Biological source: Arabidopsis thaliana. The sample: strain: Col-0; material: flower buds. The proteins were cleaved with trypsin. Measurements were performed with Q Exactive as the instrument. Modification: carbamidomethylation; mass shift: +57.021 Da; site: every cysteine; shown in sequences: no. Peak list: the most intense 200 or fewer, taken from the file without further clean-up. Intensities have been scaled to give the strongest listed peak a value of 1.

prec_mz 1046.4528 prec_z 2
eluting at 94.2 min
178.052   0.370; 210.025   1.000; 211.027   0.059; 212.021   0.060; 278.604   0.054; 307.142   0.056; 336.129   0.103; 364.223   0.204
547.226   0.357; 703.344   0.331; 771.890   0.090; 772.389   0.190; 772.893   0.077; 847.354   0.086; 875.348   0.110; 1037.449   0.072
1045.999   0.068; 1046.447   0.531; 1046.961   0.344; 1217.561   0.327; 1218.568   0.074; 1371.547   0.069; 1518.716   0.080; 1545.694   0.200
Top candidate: (-17.03)-QSHPNPCAPGSSWPGIECK
Confidence: 0.90
Modifications: cyclisation to pyroglutamate on the N-terminus
Molecular formula: C89H130N26O29S2
Error: -1.3 ppm
Intensity explained: 36%
Bond coverage: 5 of 18
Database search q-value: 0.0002
Annotated peaks: 307.142 y2 | 336.129 b3 | 547.226 b5 | 703.344 y6 | 847.354 a8 | 875.348 b8 | 1037.449 p-H2O^2 | 1217.561 y11 | 1218.568 y11 13C | 1371.547 b13-H2O | 1545.694 y14